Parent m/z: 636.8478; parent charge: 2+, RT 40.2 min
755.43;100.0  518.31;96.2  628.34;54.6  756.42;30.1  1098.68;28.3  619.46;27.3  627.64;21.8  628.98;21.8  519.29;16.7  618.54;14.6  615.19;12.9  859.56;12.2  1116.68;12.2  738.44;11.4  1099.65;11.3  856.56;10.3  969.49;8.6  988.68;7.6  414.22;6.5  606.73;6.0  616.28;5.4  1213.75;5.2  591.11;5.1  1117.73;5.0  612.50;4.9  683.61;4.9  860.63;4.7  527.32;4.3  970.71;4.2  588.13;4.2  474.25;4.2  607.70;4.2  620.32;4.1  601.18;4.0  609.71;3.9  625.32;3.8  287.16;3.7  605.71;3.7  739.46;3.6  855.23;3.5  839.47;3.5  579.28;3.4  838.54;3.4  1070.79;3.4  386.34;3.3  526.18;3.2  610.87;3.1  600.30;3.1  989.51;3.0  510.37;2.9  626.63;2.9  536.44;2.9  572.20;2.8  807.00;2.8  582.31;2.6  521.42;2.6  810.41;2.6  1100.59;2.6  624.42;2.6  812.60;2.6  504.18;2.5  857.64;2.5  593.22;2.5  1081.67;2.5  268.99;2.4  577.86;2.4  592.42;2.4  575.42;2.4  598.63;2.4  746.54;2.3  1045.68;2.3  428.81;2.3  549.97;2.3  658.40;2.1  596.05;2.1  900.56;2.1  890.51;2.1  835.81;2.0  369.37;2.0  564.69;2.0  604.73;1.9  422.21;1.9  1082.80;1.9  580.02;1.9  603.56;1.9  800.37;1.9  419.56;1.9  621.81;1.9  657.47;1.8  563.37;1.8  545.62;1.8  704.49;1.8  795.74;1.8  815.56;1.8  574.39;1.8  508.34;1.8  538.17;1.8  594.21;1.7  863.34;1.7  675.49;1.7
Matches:
1) RQELLDTIER 99%
Modified residues: none | Calculated mass: 1271.6834 Da | Precursor error: -1.8 ppm | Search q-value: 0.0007 | Source protein: DUF4132 domain-containing protein (SAMN02745229_02635, A0A1M5ZTS7) | Precursor neutral mass: 1271.681 Da | Order not fixed by the main ion series: L5-D6
Peak labels:
ion	m/z
y4	518.31
y6	746.54
y7	859.56
y8	988.68
y9	1116.68
b3	414.22
b4	527.32
b6	755.43
b7	856.56
b8	969.49
b9	1098.68
y2-NH3	287.16
b4-NH3	510.37
b6-NH3	738.44
b7-H2O	838.54
b7-NH3	839.47
b9-NH3	1081.67
a3	386.34
precursor-H2O++	628.34
y4 isotope	519.29
b6-NH3 isotope	739.46
b6 isotope	756.42
b7 isotope	857.64
y7 isotope	860.63
y8 isotope	989.51
b9-NH3 isotope	1082.80
y9 isotope	1117.73

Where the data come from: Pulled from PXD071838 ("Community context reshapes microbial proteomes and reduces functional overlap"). The proteins underwent trypsin digestion. The fragmentation method was CID. Fragment m/z values are accurate only to about 0.5.